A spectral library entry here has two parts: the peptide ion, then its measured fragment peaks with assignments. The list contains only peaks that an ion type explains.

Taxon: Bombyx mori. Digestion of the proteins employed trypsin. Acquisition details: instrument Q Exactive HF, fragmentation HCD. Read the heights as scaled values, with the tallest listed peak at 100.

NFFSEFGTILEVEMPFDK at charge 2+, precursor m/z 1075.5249
120.081; 100 <F immonium>,
129.103; 18 <y1-H2O>,
130.087; 11 <y1-NH3>,
147.113; 20 <y1>,
217.083; 9 <int SE>,
217.098; 11 <int FS-H2O>,
234.124; 61 <a2>,
235.108; 7 <int FS>,
243.134; 6 <int LE>,
262.120; 38 <b2>,
262.141; 14 <y2>,
360.157; 12 <int VEM>,
409.186; 35 <b3>,
496.221; 6 <b4>,
506.262; 88 <y4>,
607.249; 10 <b5-H2O>,
625.265; 7 <b5>,
637.304; 30 <y5>,
766.346; 23 <y6>,
772.327; 8 <b6>,
865.415; 19 <y7>,
912.387; 6 <b8-H2O>,
994.458; 21 <y8>,
1025.475; 12 <b9-H2O>,
1043.483; 6 <b9>,
1066.508; 9 <precursor-H2O++>,
1067.009; 14 <precursor-NH3++>,
1107.542; 41 <y9>,
1220.627; 15 <y10>,
1321.675; 11 <y11>,
1378.697; 32 <y12>,
1513.724; 6 <b13>,
1525.765; 21 <y13>,
1654.811; 7 <y14>
How sure: 0.99

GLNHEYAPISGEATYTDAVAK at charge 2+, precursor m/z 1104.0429
129.102; 24 <y1-H2O>,
130.086; 10 <y1-NH3>,
136.076; 19 <Y immonium>,
143.118; 9 <a2>,
147.113; 20 <y1>,
218.150; 32 <y2>,
252.110; 12 <int NH>,
267.109; 11 <int HE>,
317.219; 13 <y3>,
381.153; 9 <int NHE>,
388.256; 20 <y4>,
394.221; 30 <a4>,
422.216; 25 <b4>,
484.242; 7 <int PISGE>,
501.209; 7 <int HEYA>,
503.284; 9 <y5>,
523.264; 20 <a5>,
534.228; 9 <b5-NH3>,
551.258; 68 <b5>,
555.278; 8 <int PISGEA>,
604.331; 14 <y6>,
686.327; 16 <a6>,
711.836; 7 <b14-H2O++>,
714.322; 54 <b6>,
757.360; 16 <a7>,
767.393; 8 <y7>,
768.327; 13 <b7-NH3>,
785.359; 100 <b7>,
868.443; 11 <y8>,
939.480; 10 <y9>,
961.962; 8 <y18++>,
995.501; 20 <b9>,
1051.498; 12 <y10-NH3>,
1082.529; 8 <b10>,
1095.032; 8 <precursor-H2O++>,
1095.528; 17 <precursor-NH3++>,
1125.547; 12 <y11>,
1212.578; 22 <y12>,
1268.596; 10 <b12>,
1339.632; 10 <b13>,
1404.715; 7 <y14-H2O>,
1422.713; 95 <y14>,
1493.752; 35 <y15>,
1656.816; 25 <y16>,
1785.856; 11 <y17>
How sure: 0.99

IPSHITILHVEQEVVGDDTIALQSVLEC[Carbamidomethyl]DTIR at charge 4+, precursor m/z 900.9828
157.134; 16 <int IA-CO>,
175.120; 37 <y1>,
185.129; 14 <int IA>,
198.088; 12 <int QS-H2O>,
199.181; 11 <int IL-CO>,
215.140; 8 <int IT>,
216.099; 9 <int QS>,
227.176; 11 <int IL>,
242.151; 15 <int LQ>,
258.110; 8 <int EQ>,
288.204; 12 <y2>,
313.188; 8 <int ALQ>,
389.252; 13 <y3>,
504.280; 11 <y4>,
664.310; 39 <y5>,
695.364; 23 <b19+++>,
733.058; 8 <b20+++>,
749.411; 31 <b13++>,
756.737; 27 <b21+++>,
793.353; 69 <y6>,
794.433; 10 <b22+++>,
798.944; 48 <b14++>,
848.480; 37 <b15++>,
866.131; 14 <b24+++>,
896.472; 10 <precursor-H2O++++>,
896.721; 15 <precursor-NH3++++>,
896.970; 14 <precursor-NH3++++ 13C>,
906.438; 100 <y7>,
934.505; 12 <b17++>,
992.017; 23 <b18++>,
1005.507; 37 <y8>,
1033.536; 45 <b19-H2O++>,
1042.541; 52 <b19++>,
1090.079; 11 <b20-H2O++>,
1092.540; 69 <y9>,
1099.084; 21 <b20++>,
1134.603; 45 <b21++>,
1191.145; 15 <b22++>,
1203.571; 13 <y10-NH3>,
1220.599; 38 <y10>,
1333.685; 12 <y11>,
1404.720; 12 <y12>
How sure: 0.99

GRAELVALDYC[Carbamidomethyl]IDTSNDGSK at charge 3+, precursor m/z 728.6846
129.102; 27 <y1-H2O>,
133.043; 21 <C(cam) immonium>,
136.076; 100 <Y immonium>,
147.113; 15 <y1>,
291.167; 14 <y3>,
300.156; 10 <int ALD>,
389.148; 8 <int C[Carbamidomethyl]ID>,
418.158; 13 <int DTSN>,
463.260; 8 <b9++>,
520.237; 9 <y5>,
527.294; 10 <b5>,
607.270; 19 <y6>,
626.364; 32 <b6>,
697.401; 42 <b7>,
708.317; 27 <y7>,
805.330; 9 <y8-H2O>,
810.485; 21 <b8>,
823.344; 79 <y8>,
925.513; 83 <b9>,
936.429; 49 <y9>,
1088.577; 22 <b10>,
1096.460; 27 <y10>,
1248.608; 14 <b11>,
1259.521; 8 <y11>,
1374.550; 8 <y12>
How sure: 0.99